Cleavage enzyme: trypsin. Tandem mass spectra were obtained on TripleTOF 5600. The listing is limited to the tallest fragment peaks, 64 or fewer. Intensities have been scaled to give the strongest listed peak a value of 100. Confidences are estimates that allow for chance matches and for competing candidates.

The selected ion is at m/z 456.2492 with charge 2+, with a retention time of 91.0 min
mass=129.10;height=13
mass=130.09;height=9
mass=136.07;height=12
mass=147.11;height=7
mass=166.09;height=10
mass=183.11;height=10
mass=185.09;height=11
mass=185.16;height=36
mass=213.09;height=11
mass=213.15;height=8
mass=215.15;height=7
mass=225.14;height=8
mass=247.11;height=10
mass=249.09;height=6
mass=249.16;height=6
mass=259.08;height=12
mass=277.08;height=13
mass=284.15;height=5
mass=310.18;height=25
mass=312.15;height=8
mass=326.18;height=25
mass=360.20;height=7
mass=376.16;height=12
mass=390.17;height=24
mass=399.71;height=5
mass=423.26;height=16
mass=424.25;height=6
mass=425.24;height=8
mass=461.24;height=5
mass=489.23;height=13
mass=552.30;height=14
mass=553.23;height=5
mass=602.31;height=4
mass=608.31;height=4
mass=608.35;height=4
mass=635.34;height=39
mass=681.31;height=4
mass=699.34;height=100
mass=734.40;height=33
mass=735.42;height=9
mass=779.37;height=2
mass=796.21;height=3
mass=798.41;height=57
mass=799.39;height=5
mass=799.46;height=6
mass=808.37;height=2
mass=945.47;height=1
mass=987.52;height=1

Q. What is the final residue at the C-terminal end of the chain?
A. The residue is lysine (K).

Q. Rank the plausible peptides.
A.
1) IVM[Oxidation]ELYK | 99%

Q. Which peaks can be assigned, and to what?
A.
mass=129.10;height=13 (unassigned)
mass=130.09;height=9 (unassigned)
mass=136.07;height=12 (imm. Y)
mass=147.11;height=7 (y1)
mass=166.09;height=10 (unassigned)
mass=183.11;height=10 (unassigned)
mass=185.09;height=11 (unassigned)
mass=185.16;height=36 (a2)
mass=213.09;height=11 (unassigned)
mass=213.15;height=8 (unassigned)
mass=215.15;height=7 (unassigned)
mass=225.14;height=8 (unassigned)
mass=247.11;height=10 (int VM[Oxidation])
mass=249.09;height=6 (unassigned)
mass=249.16;height=6 (unassigned)
mass=259.08;height=12 (int M[Oxidation]E-H2O)
mass=277.08;height=13 (int M[Oxidation]E)
mass=284.15;height=5 (unassigned)
mass=310.18;height=25 (y2)
mass=312.15;height=8 (unassigned)
mass=326.18;height=25 (unassigned)
mass=360.20;height=7 (b3)
mass=376.16;height=12 (unassigned)
mass=390.17;height=24 (int M[Oxidation]EL)
mass=399.71;height=5 (y6 2+)
mass=423.26;height=16 (y3)
mass=424.25;height=6 (p-CH4SO 2+)
mass=425.24;height=8 (b4-CH4SO)
mass=461.24;height=5 (a4)
mass=489.23;height=13 (b4)
mass=552.30;height=14 (y4)
mass=553.23;height=5 (int M[Oxidation]ELY)
mass=602.31;height=4 (b5)
mass=608.31;height=4 (unassigned)
mass=608.35;height=4 (unassigned)
mass=635.34;height=39 (unassigned)
mass=681.31;height=4 (unassigned)
mass=699.34;height=100 (y5)
mass=734.40;height=33 (y6-CH4SO)
mass=735.42;height=9 (unassigned)
mass=779.37;height=2 (unassigned)
mass=796.21;height=3 (unassigned)
mass=798.41;height=57 (y6)
mass=799.39;height=5 (unassigned)
mass=799.46;height=6 (unassigned)
mass=808.37;height=2 (unassigned)
mass=945.47;height=1 (unassigned)
mass=987.52;height=1 (unassigned)

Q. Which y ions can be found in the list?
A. y1, y2, y3, y4, y5 and y6.